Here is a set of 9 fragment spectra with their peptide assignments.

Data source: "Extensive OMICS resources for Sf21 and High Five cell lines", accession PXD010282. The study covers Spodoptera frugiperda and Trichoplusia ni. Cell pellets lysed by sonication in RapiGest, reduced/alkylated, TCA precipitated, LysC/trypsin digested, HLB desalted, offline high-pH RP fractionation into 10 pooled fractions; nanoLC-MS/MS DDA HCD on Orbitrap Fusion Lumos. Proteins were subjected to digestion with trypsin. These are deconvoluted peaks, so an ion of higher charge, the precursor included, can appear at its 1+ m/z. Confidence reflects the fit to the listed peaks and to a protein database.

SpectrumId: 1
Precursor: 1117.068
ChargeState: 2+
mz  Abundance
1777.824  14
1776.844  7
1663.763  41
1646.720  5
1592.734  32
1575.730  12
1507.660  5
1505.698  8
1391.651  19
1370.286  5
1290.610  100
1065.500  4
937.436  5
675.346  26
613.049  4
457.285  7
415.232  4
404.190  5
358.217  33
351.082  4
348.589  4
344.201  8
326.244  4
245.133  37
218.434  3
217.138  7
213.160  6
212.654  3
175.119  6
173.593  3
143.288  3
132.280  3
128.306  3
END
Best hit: IMLVLASNTPQQFDSAINDR
Confidence in the match: 0.99
Calculated monoisotopic mass: 2232.1209 Da; Backbone bonds with an ion: 13 of 19
Fragment ions:
- 175.119: y1
- 404.190: y3
- 675.346: y6
- 937.436: y8
- 1065.500: y9
- 1290.610: y11
- 1391.651: y12
- 1505.698: y13
- 1592.734: y14
- 1663.763: y15
- 1776.844: y16
- 245.133: b2
- 358.217: b3
- 457.285: b4
- 217.138: a2
- 213.160: internal-LV
- 326.244: internal-LVL
- 344.201: internal-MLV

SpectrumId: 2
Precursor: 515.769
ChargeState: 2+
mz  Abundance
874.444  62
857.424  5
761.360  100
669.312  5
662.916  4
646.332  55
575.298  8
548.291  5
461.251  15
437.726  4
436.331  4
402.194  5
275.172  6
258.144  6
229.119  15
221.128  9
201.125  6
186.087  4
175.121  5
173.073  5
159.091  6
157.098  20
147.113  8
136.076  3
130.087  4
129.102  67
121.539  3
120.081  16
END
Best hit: GVIDANWQK
Confidence in the match: 0.99
Calculated monoisotopic mass: 1029.5243 Da; Backbone bonds with an ion: 7 of 8
Fragment ions:
- 147.113: y1
- 275.172: y2
- 461.251: y3
- 575.298: y4
- 646.332: y5
- 761.360: y6
- 874.444: y7
- 437.726: y7++
- 157.098: b2
- 130.087: y1-NH3
- 258.144: y2-NH3
- 857.424: y7-NH3
- 129.102: a2
- 186.087: internal-AN
- 201.125: internal-ID-CO
- 229.119: internal-ID
- 159.091: immonium W

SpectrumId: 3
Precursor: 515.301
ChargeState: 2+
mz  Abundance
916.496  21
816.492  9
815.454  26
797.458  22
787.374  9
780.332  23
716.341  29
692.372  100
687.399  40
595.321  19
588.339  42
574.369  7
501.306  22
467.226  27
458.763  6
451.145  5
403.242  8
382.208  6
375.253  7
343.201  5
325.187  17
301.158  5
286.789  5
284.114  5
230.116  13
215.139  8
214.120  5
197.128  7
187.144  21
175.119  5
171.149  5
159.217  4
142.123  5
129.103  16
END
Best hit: ITQVSPSVAK
Confidence in the match: 0.99
Calculated monoisotopic mass: 1028.5866 Da; Backbone bonds with an ion: 5 of 9
Fragment ions:
- 501.306: y5
- 588.339: y6
- 687.399: y7
- 815.454: y8
- 916.496: y9
- 458.763: y9++
- 215.139: b2
- 343.201: b3
- 129.103: y1-H2O
- 797.458: y8-H2O
- 197.128: b2-H2O
- 325.187: b3-H2O
- 187.144: a2
- 230.116: internal-TQ

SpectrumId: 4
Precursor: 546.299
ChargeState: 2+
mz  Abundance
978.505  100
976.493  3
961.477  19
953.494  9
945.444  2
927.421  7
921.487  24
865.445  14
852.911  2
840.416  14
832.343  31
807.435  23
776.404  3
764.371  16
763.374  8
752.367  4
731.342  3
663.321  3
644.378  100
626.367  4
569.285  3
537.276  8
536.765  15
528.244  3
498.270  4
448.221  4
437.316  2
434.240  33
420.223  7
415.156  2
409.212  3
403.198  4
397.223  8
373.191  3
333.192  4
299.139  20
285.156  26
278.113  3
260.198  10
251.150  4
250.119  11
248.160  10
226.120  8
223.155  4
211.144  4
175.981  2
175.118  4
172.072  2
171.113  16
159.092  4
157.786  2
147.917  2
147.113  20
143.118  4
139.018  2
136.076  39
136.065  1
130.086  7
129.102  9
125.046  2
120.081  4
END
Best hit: IGNYPLWTK
Confidence in the match: 0.99
Calculated monoisotopic mass: 1090.5811 Da; Backbone bonds with an ion: 7 of 8
Fragment ions:
- 147.113: y1
- 248.160: y2
- 434.240: y3
- 644.378: y5
- 807.435: y6
- 921.487: y7
- 978.505: y8
- 171.113: b2
- 285.156: b3
- 448.221: b4
- 129.102: y1-H2O
- 130.086: y1-NH3
- 626.367: y5-H2O
- 961.477: y8-NH3
- 528.244: b5-NH3
- 143.118: a2
- 420.223: a4
- 172.072: internal-GN
- 211.144: internal-PL
- 250.119: internal-NY-CO
- 278.113: internal-NY
- 397.223: internal-PLW
- 498.270: internal-PLWT
- 136.076: immonium Y
- 159.092: immonium W

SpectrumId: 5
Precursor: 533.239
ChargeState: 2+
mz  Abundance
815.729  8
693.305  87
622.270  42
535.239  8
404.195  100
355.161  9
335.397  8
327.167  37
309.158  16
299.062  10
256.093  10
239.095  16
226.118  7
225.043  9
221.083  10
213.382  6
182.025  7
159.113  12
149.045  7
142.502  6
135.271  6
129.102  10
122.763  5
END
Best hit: EGSVASMPC[Carbamidomethyl]K
Confidence in the match: 0.90
Calculated monoisotopic mass: 1064.4631 Da; Backbone bonds with an ion: 4 of 9
Fragment ions:
- 404.195: y3
- 535.239: y4
- 622.270: y5
- 693.305: y6
- 129.102: y1-H2O
- 256.093: b3-H2O
- 355.161: b4-H2O

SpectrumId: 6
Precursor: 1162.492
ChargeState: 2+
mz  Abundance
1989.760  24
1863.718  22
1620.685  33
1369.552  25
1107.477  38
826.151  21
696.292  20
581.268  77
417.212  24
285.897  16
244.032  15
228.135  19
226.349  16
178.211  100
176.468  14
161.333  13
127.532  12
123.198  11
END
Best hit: VQSFDQSYFDYTFDYNRE
Confidence in the match: 0.90
Calculated monoisotopic mass: 2322.9706 Da; Backbone bonds with an ion: 4 of 17
Fragment ions:
- 581.268: y4
- 696.292: y5
- 1107.477: y8
- 228.135: b2

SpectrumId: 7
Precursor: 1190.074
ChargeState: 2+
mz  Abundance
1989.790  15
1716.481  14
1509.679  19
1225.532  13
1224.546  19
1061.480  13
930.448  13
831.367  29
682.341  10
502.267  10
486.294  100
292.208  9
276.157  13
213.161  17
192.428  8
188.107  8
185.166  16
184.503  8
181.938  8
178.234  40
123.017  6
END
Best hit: VIAQSGNSIADVYMVDDDPIEK
Confidence in the match: 0.90
Calculated monoisotopic mass: 2378.1312 Da; Backbone bonds with an ion: 8 of 21
Fragment ions:
- 276.157: y2
- 486.294: y4
- 831.367: y7
- 930.448: y8
- 1061.480: y9
- 1224.546: y10
- 1509.679: y13
- 213.161: b2
- 185.166: a2

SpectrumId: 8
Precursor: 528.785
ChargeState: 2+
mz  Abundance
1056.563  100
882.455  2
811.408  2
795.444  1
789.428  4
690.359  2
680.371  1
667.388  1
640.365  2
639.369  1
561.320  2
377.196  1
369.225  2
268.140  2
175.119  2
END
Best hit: [Gln->pyro-Glu]-QRVEAIMAR
Confidence in the match: 0.99
Calculated monoisotopic mass: 1055.5546 Da; Backbone bonds with an ion: 6 of 8
Fragment ions:
- 175.119: y1
- 377.196: y3
- 561.320: y5
- 690.359: y6
- 789.428: y7
- 268.140: b2
- 680.371: b6
- 811.408: b7
- 882.455: b8
- 1056.563: precursor

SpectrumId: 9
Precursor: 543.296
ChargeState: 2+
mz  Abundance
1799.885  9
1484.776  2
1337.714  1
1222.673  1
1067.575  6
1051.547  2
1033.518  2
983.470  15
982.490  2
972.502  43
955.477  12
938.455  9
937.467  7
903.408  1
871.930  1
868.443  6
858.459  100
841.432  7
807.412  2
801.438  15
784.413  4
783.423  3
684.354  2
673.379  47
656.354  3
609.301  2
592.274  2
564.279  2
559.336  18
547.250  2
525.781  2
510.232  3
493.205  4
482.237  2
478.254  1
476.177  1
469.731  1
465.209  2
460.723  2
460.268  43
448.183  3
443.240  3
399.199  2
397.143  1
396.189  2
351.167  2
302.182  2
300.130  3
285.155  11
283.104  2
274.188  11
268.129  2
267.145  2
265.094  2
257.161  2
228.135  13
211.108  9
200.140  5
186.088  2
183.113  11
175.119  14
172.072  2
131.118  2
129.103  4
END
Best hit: LNGQNVWVR
Confidence in the match: 0.99
Calculated monoisotopic mass: 1084.5778 Da; Backbone bonds with an ion: 8 of 8
Fragment ions:
- 175.119: y1
- 274.188: y2
- 460.268: y3
- 559.336: y4
- 673.379: y5
- 801.438: y6
- 858.459: y7
- 972.502: y8
- 228.135: b2
- 285.155: b3
- 443.240: y3-NH3
- 656.354: y5-NH3
- 784.413: y6-NH3
- 841.432: y7-NH3
- 955.477: y8-NH3
- 211.108: b2-NH3
- 267.145: b3-H2O
- 268.129: b3-NH3
- 396.189: b4-NH3
- 510.232: b5-NH3
- 609.301: b6-NH3
- 200.140: a2
- 257.161: a3
- 172.072: internal-NG
- 186.088: internal-GQ
- 300.130: internal-NGQ
- 399.199: internal-GQNV